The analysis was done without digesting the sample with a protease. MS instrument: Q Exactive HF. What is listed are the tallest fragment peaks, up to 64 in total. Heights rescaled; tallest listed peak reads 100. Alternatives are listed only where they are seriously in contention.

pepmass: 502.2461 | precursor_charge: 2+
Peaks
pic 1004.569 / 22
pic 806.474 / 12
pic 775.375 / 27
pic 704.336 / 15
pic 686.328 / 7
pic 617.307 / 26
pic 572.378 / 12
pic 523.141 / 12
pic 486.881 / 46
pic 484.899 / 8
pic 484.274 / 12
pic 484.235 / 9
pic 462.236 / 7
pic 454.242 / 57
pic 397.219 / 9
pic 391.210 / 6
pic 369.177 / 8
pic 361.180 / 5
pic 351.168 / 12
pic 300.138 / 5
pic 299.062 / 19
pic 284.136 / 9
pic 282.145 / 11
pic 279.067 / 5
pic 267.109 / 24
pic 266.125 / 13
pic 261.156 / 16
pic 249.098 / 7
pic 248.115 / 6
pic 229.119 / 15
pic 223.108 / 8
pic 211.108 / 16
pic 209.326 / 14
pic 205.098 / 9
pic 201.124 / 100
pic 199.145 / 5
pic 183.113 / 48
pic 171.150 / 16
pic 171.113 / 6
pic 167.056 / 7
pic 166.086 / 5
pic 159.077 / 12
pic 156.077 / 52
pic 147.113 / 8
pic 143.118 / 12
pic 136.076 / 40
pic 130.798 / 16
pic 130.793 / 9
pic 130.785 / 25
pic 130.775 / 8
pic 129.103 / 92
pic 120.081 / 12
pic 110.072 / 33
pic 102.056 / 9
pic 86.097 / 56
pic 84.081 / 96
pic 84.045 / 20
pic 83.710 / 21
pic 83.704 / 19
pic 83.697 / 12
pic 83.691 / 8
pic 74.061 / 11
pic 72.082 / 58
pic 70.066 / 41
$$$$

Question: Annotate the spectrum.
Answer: 156.077 = y1 +H, 284.136 = y2 +Q, 397.219 = y3 +L, 454.242 = y4 +G, 617.307 = y5 +Y, 704.336 = y6 +S, 775.375 = y7 +A, 229.119 = b2 +EV, 266.125 = y2-H2O, 267.109 = y2-NH3, 686.328 = y6-H2O, 211.108 = b2-H2O, 282.145 = b3-H2O, 369.177 = b4-H2O, 102.056 = a1, 201.124 = a2, 143.118 = int. VA-CO, 159.077 = int. AS, 171.113 = int. VA, 462.236 = int. YGLQ, 72.082 = imm(V), 84.045 = imm(E-H2O), 86.097 = imm(L/I), 110.072 = imm(H), 136.076 = imm(Y)

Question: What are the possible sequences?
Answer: EVASYGLQH [99%]

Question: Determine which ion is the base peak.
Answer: The ion a2 accounts for m/z 201.124: the first 2 residues (EV), charge 1+, minus CO.